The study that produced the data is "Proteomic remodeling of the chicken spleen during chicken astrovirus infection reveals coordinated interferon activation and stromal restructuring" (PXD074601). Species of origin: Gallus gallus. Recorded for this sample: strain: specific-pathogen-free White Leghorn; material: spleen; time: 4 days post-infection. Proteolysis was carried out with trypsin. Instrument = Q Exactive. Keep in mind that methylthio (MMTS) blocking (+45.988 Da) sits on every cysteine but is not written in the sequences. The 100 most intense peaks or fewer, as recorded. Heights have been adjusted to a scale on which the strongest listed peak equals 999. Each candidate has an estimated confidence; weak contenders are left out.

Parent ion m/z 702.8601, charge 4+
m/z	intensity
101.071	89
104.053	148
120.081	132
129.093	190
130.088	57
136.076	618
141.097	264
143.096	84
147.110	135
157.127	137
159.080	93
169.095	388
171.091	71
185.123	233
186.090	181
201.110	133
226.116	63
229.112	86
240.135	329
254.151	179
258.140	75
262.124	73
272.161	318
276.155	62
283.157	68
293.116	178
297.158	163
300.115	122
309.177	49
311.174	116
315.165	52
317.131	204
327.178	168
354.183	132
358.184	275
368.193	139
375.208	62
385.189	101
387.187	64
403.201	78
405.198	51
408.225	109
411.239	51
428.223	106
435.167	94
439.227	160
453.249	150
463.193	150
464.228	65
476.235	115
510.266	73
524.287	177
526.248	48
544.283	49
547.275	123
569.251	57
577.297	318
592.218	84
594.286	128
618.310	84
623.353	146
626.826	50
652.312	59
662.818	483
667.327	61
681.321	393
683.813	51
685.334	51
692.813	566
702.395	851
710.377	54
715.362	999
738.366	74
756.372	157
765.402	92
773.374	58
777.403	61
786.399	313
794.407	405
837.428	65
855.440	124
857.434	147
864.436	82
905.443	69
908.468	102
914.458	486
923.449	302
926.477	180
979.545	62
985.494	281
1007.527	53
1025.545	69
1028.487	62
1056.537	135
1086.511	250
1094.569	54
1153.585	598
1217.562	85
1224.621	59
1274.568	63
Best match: LASMPAGGAVAVSTGGVSAAPAAGAAPAAAEEK (prob. 0.99)
Mods: none
Share of listed intensity explained: 43%
Backbone bonds with an ion: 20 of 32
Peak assignments:
| m/z | ion |
|---|---|
| 276.155 | y2 |
| 405.198 | y3 |
| 476.235 | y4 |
| 547.275 | y5 |
| 618.310 | y6 |
| 715.362 | y7 |
| 358.184 | y7++ |
| 786.399 | y8 |
| 857.434 | y9 |
| 914.458 | y10 |
| 985.494 | y11 |
| 1056.537 | y12 |
| 1153.585 | y13 |
| 577.297 | y13++ |
| 1224.621 | y14 |
| 272.161 | b3 |
| 403.201 | b4 |
| 685.334 | b8 |
| 756.372 | b9 |
| 855.440 | b10 |
| 926.477 | b11 |
| 1025.545 | b12 |
| 130.088 | y1-NH3 |
| 387.187 | y3-H2O |
| 254.151 | b3-H2O |
| 385.189 | b4-H2O |
| 667.327 | b8-H2O |
| 738.366 | b9-H2O |
| 837.428 | b10-H2O |
| 908.468 | b11-H2O |
| 1007.527 | b12-H2O |
| 1094.569 | b13-H2O |
| 375.208 | a4 |
| 240.135 | int(AAP) |
| 297.158 | int(PAAG) |
| 311.174 | int(AAPA) |
| 315.165 | int(TGGV) |
| 368.193 | int(PAAGA) |
| 439.227 | int(PAAGAA) |
| 453.249 | int(PAGGAV) |
| 104.053 | Imm-M |
Likely co-fragmented peptide: QGMYELSADNFK [z=2] - y3 408.225, y5 594.286, y6 681.321, y7 794.407, y8 923.449, y9 1086.511, y11 1274.568